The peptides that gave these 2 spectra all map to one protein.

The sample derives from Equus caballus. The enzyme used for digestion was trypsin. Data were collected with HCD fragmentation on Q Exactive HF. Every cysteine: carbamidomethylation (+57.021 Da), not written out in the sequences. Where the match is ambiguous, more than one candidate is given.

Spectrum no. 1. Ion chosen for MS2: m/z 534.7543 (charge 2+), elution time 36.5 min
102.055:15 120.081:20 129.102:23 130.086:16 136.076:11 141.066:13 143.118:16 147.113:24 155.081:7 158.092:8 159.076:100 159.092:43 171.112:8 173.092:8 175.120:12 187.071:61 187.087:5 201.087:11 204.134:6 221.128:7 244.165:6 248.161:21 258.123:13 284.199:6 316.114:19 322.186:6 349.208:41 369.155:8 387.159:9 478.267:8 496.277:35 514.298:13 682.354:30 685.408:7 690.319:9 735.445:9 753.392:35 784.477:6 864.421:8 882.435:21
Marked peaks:
Imm-E: 102.055
Imm-F: 120.081
y1-H2O: 129.102
y1-NH3: 130.086
y1: 147.113
a2: 159.076
Imm-W: 159.092
int(AE-CO): 173.092
b2: 187.071
int(AE): 201.087
y2: 248.161
int(AW): 258.123
b3: 316.114
y3: 349.208
y4-H2O: 478.267
y4: 496.277
y5: 682.354
y6: 753.392
y7-H2O: 864.421
y7: 882.435
Match: DAEAWFTTK - 0.99

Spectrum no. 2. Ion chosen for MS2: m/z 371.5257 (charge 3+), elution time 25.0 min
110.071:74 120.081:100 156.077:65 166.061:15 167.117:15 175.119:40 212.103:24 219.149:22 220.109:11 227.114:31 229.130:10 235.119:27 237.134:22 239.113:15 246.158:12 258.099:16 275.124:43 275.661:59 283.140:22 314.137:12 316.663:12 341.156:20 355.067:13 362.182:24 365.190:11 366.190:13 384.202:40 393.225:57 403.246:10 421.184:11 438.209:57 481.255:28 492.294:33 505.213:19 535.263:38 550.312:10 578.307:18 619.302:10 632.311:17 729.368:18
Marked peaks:
Imm-H: 110.071
Imm-F: 120.081
y1: 156.077
int(PN): 212.103
a2: 219.149
y2: 227.114
b2-H2O: 229.130
int(HP): 235.119
int(VH): 237.134
int(PNA): 283.140
y6++: 316.663
y3: 341.156
y7++: 365.190
b3-H2O: 366.190
b3: 384.202
y4-NH3: 421.184
y4: 438.209
b4: 481.255
y5: 535.263
a5: 550.312
b5: 578.307
y6: 632.311
y7: 729.368
Match: FVHPPPPNAH - 0.99

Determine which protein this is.
Keratin, type I cytoskeletal 19 (A0A3Q2L5E0).

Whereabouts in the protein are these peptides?
DAEAWFTTK (266-274), FVHPPPPNAH (391-400).

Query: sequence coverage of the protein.
Of 400 residues, they cover 19 (5%).